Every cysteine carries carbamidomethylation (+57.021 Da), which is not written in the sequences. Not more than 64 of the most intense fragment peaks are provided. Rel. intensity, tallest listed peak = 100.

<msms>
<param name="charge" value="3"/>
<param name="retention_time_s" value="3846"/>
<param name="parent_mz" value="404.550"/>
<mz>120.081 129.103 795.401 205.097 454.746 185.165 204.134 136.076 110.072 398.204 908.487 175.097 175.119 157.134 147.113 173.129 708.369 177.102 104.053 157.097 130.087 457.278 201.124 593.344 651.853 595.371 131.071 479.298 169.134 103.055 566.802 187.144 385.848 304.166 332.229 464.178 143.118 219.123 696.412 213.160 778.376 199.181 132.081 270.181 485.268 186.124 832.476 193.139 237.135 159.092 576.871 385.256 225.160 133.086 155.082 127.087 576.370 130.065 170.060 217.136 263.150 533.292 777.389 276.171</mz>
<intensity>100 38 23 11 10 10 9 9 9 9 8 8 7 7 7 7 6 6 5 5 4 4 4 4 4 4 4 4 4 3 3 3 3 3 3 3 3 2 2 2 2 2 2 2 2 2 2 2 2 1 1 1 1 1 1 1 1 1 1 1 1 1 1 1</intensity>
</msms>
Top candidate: FGVLSDNFKGK (strong, 90%)
Chemical formula: C56H86N14O16
Theoretical neutral mass: 1210.6346 Da
Explained intensity: 72%
Bonds covered: 9 of 10
Precursor neutral mass: 1210.628 Da
Peak identities: 120.081 -> immonium F; 129.103 -> y1-18; 130.087 -> y1-17; 147.113 -> y1; 157.097 -> int. GV; 173.129 -> int. LS-28; 177.102 -> a2; 185.165 -> int. VL-28; 186.124 -> y2-18; 201.124 -> int. LS; 204.134 -> y2; 205.097 -> b2; 213.160 -> int. VL; 270.181 -> int. GVL; 276.171 -> a3; 304.166 -> b3; 332.229 -> y3; 398.204 -> y7^2; 454.746 -> y8^2; 464.178 -> int. SDNF; 479.298 -> y4; 593.344 -> y5; 708.369 -> y6; 777.389 -> y7-18; 778.376 -> y7-17; 795.401 -> y7; 908.487 -> y8

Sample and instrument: This one is from Homo sapiens. The sample: strain: K562; material: cytoplasmic fraction; extract: total protein; method: nanoLC-MS/MS Q Exactive Plus, data-dependent. Enzyme: trypsin. The experiment used HCD for fragmentation.